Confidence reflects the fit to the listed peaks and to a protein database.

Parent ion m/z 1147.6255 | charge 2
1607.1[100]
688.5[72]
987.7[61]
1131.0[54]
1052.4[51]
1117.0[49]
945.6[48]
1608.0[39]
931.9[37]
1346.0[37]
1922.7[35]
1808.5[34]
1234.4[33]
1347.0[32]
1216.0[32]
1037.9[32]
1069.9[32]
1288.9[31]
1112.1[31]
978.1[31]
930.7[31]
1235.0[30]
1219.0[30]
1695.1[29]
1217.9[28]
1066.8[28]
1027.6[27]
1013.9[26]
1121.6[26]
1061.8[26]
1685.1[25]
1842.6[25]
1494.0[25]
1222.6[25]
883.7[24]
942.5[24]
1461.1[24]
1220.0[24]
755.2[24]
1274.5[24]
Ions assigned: 688.5 -> y6, 930.7 -> y8, 1061.8 -> y9, 1069.9 -> y20++, 1288.9 -> y11, 1346.0 -> y12, 1347.0 -> y12 isotope, 1494.0 -> b14, 1607.1 -> b15, 1608.0 -> b15 isotope
Peptide call: (ac)-NLAGPVEIIGNIMEISNLLNK
Estimated probability: 0.40
Observed mass: 2293.236 Da

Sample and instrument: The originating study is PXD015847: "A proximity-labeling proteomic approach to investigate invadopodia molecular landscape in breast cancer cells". The sample under study is from Homo sapiens. Sample details: strain: MDA-MB-231; material: cells; extract: avidin pulldown of biotinylated proteins. The peptides result from digestion with trypsin. Instrument used: LTQ Orbitrap Velos. Expect fragment mass errors of up to 0.5 m/z.